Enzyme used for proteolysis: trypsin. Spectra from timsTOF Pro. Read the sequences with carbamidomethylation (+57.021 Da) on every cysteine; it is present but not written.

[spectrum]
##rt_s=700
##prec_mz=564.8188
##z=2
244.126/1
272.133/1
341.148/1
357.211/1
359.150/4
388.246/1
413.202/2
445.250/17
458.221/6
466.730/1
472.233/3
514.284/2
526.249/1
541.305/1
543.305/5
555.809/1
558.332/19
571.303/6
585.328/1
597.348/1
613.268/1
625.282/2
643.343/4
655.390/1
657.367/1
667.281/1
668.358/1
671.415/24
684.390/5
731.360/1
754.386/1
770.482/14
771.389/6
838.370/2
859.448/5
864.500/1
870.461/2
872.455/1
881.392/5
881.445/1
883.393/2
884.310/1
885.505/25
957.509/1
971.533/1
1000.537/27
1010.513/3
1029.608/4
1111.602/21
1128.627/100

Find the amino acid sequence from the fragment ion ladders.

The neutral mass of the precursor (m/z 564.8188, 2+) is 1127.623 Da.

We read the y series from the C-terminus, starting from water plus a proton (19.018):
y 445.250: +426.232 = an unread stretch
y 558.332: +113.082 = L/I
y 671.415: +113.083 = L/I
y 770.482: +99.067 = V
y 885.505: +115.023 = D
y 1000.537: +115.032 = D
What is left from the last y ion to MH+: 128.09 = K

The b ions, taken from the N-terminus, build up from a proton (1.007):
b2 244.126: +243.119 = a gap that may be D + K, or G + W, or R + S (this step gives no order)
b3 359.150: +115.024 = D
b4 458.221: +99.071 = V
b5 571.303: +113.082 = L/I
b6 684.390: +113.087 = L/I
Step from the last b ion to MH+ less water: 426.23 = an unread stretch

Sequence with mass gaps: KDDVLL<426.232>. I and L are not distinguished.

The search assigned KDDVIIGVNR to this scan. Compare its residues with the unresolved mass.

GVNR weighs 426.234, for the gap of 426.232.
Peptide mass: 1127.630 Da (calculated).

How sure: secure
Marked peaks: 244.13 b2; 272.13 y2-NH3; 341.15 b3-H2O; 359.15 b3; 445.25 y4; 458.22 b4; 541.31 y5-NH3; 555.81 p-H2O++; 558.33 y5; 571.30 b5; 671.42 y6; 684.39 b6; 770.48 y7; 885.51 y8; 1000.54 y9; 1128.63 p